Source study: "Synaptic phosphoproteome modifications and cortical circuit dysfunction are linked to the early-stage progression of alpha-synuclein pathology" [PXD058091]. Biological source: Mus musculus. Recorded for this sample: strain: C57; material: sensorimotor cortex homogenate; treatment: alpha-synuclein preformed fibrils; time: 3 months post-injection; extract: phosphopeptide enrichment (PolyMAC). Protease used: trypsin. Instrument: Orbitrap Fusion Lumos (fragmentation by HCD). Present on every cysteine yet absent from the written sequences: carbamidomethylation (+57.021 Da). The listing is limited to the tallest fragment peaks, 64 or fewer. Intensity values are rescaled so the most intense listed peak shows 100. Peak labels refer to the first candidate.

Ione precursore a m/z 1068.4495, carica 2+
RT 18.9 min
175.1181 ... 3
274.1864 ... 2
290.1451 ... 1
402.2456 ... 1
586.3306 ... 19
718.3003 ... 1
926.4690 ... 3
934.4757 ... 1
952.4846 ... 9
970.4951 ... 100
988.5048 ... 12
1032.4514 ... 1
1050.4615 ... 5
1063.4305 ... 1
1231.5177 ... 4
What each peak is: 175.1181 y1 +R, 290.1451 y2 +D, 718.3003 y6, 1063.4305 y10, 1231.5177 y12 +PA
Suggested sequence: LAAGAES[+79.9663]PQPASGNSPSEDDR
Confidence: 90%
Mods: phosphorylation on S7; Chemical formula: C82H131N26O39P; Monoisotopic mass: 2134.8804 Da; Error: +1.9 ppm; Intensity explained: 6%; Bonds covered: 5 of 20; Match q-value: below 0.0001; Observed mass: 2134.884 Da; Order not fixed by the main ion series: L1-Q9, P10-A11, S12-S15, P16-D19